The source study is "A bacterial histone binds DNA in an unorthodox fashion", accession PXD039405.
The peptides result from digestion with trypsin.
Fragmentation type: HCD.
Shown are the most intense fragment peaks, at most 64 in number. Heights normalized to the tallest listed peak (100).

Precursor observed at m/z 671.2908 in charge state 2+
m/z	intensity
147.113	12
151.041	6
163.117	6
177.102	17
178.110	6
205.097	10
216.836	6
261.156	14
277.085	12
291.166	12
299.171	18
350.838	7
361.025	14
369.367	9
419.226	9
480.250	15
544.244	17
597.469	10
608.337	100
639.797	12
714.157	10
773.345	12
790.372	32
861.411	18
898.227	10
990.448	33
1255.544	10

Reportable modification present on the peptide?
Yes, the peptide is modified: oxidation on M3.

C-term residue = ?
K, lysine.

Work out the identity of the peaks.
990.448 = y9 | 790.372 = y7 | 861.411 = y8 | 177.102 = a2 | 773.345 = y7-17 | 147.113 = y1 | 291.166 = y3 | 205.097 = b2 | 419.226 = y4

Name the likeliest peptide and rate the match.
{"GFM[Oxidation]EANQEQGSK": "high"}

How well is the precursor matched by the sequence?
Theory gives m/z 671.2906; the error is then +0.3 ppm.

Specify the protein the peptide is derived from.
Uncharacterized protein (B9G79_01720, A0A1Z3N4H1, Bdellovibrio bacteriovorus), residues 79 to 90.